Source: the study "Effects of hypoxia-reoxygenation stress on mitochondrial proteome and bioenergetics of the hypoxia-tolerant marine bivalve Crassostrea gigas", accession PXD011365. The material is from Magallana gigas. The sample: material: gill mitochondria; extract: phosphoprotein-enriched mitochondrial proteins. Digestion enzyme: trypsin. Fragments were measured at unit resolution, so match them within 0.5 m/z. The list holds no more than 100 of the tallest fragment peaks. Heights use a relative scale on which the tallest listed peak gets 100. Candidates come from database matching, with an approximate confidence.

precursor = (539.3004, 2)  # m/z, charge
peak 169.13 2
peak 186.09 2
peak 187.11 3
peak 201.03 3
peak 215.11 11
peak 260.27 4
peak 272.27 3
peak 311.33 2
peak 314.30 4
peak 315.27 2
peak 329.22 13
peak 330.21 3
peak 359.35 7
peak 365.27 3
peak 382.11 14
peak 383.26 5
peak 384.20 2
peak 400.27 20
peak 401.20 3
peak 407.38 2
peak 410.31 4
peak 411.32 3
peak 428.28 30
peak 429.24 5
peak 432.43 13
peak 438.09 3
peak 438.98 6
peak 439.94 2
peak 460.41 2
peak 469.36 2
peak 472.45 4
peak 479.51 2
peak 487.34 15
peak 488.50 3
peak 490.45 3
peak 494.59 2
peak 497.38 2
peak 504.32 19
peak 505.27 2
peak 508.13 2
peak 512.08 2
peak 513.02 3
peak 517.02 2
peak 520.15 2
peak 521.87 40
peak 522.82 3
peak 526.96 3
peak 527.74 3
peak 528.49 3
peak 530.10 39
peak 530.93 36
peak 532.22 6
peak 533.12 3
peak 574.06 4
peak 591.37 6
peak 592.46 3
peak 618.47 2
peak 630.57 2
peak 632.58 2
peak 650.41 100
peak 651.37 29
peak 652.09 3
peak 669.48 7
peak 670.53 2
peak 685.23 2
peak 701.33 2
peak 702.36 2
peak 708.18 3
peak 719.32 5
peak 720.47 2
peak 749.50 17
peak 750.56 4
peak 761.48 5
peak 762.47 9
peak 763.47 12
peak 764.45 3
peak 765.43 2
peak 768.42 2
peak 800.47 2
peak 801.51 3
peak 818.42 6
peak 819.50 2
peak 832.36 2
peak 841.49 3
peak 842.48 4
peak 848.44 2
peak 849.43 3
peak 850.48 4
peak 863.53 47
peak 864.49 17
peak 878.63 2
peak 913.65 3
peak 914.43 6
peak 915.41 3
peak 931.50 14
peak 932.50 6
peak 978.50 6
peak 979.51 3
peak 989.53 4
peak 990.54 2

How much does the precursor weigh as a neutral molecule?
1076.586 Da, obtained as 2 × (m/z − 1.00728).

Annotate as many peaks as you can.
260.27,y(2) +LK
359.35,y(3) +V
487.34,y(4) +Q
650.41,y(5) +Y
749.50,y(6) +V
863.53,y(7) +N
432.43,y(7)^2
978.50,y(8) +D
215.11,b(2) +VD
329.22,b(3) +N
428.28,b(4) +V
591.37,b(5) +Y
719.32,b(6) +Q
818.42,b(7) +V
931.50,b(8) +L
410.31,b(4)-H2O
701.33,b(6)-H2O
800.47,b(7)-H2O
801.51,b(7)-NH3
914.43,b(8)-NH3
187.11,a(2)
400.27,a(4)
530.10,precursor-H2O^2
429.24,b(4) isotope
488.50,y(4) isotope
592.46,b(5) isotope
651.37,y(5) isotope
720.47,b(6) isotope
750.56,y(6) isotope
819.50,b(7) isotope
864.49,y(7) isotope
915.41,b(8)-NH3 isotope
932.50,b(8) isotope
979.51,y(8) isotope

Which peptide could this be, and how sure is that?
VDNVYQVLK (prob. 99%)

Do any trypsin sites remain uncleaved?
Zero missed sites.

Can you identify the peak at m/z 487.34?
The annotation at m/z 487.34 is y(4), which stands for the last 4 residues (QVLK), charge 1+.